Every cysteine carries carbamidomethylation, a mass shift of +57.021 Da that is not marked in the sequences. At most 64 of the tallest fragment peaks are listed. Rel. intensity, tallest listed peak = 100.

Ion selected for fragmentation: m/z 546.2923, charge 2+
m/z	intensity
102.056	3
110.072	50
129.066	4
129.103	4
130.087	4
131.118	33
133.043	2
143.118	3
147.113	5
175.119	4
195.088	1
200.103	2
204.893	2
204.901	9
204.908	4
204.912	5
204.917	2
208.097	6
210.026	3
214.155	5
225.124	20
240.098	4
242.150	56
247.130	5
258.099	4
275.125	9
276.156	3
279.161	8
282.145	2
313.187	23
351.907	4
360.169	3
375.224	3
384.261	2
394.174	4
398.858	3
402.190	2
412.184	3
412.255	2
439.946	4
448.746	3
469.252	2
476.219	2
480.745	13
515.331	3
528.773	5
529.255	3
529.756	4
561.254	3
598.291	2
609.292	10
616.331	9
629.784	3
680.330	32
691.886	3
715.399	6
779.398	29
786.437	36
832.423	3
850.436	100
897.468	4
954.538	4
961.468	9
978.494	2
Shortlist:
* LQAVASM[Oxidation]VEK	99%
Modified residues: oxidation on M7
Formula: C46H82N12O16S
Calculated monoisotopic mass: 1090.5692 Da
Error: +0.7 ppm
Matched intensity: 64%
Cleavages seen: 8 of 9
Source protein: Nuclear receptor-interacting protein 1 (NRIP1, P48552)
Location: 240-249
Protein's organism: Homo sapiens
Observed mass: 1090.570 Da
Fragment matches: {"102.06": "imm(E)", "129.10": "y1-H2O", "130.09": "y1-NH3", "147.11": "y1", "200.10": "QA internal", "214.16": "a2", "225.12": "b2-NH3", "242.15": "b2", "276.16": "y2", "313.19": "b3", "375.22": "y3", "384.26": "a4", "412.26": "b4", "480.75": "y9-H2O^2", "609.29": "y5", "616.33": "y6-CH4SO", "680.33": "y6", "715.40": "y7-CH4SO", "779.40": "y7", "786.44": "y8-CH4SO", "832.42": "y8-H2O", "850.44": "y8", "961.47": "y9-NH3", "978.49": "y9"}

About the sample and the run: Sampled organism(s): Homo sapiens. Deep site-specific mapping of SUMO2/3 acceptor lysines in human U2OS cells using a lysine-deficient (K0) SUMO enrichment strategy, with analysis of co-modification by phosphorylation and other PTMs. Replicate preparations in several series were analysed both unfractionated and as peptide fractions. Recorded for this sample: strain: U2OS; material: cells; method: Q Exactive HF; fraction: F2. The proteins had been digested by trypsin. Fragmented using HCD.